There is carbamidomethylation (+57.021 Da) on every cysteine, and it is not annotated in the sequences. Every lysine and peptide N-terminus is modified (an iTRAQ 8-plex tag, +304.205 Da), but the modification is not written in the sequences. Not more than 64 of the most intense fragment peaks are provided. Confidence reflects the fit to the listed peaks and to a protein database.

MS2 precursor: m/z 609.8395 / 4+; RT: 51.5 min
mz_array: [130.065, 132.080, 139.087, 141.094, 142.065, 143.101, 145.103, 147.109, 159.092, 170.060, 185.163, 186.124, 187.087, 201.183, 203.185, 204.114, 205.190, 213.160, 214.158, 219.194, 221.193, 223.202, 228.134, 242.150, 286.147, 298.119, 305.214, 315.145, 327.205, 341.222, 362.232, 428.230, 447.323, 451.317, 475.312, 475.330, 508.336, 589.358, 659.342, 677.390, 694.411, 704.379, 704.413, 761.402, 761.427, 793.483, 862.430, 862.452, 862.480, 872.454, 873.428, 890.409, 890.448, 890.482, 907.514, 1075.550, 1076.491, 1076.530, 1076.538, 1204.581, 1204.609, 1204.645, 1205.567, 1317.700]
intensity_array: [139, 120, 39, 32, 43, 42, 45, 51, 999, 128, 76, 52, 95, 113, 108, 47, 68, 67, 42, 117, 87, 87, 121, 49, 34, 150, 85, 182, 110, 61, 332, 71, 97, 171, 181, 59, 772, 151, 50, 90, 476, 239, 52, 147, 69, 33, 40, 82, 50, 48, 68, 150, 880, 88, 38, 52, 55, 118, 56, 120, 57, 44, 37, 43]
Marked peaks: Imm-W at 159.092 | b(6) at 890.448 | y(2) at 508.336 | y(3) at 694.411 | b(1) at 362.232 | b(4) at 704.379 | internal WQ at 315.145 | b(2) at 475.312 | y(1) at 451.317 | b(3) at 589.358 | b(5) at 761.402 | internal LN at 228.134 | b(8) at 1204.581 | b(7) at 1076.530 | a(2) at 447.323 | y(3)-NH3 at 677.390 | y(5)-NH3 at 890.482 | a(6) at 862.452 | internal LV-CO at 185.163 | b(6)-NH3 at 873.428 | internal LV at 213.160 | internal QL at 242.150 | b(6)-H2O at 872.454 | y(5) at 907.514 | y(4) at 793.483
What it could be:
- GLNDGEWQLVLNVWGK (very high, 99%)
Modifications: only the fixed ones
Formula: C98[13C]14H174N28[15N]2O30
Mass error: -5.5 ppm
Share of listed intensity explained: 67%
Backbone bonds with an ion: 13 of 15
Species: Felis catus

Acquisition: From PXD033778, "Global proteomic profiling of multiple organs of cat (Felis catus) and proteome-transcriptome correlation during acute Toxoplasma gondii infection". The analysed material came from Felis catus. The protease used was trypsin. The spectra were recorded on TripleTOF 5600.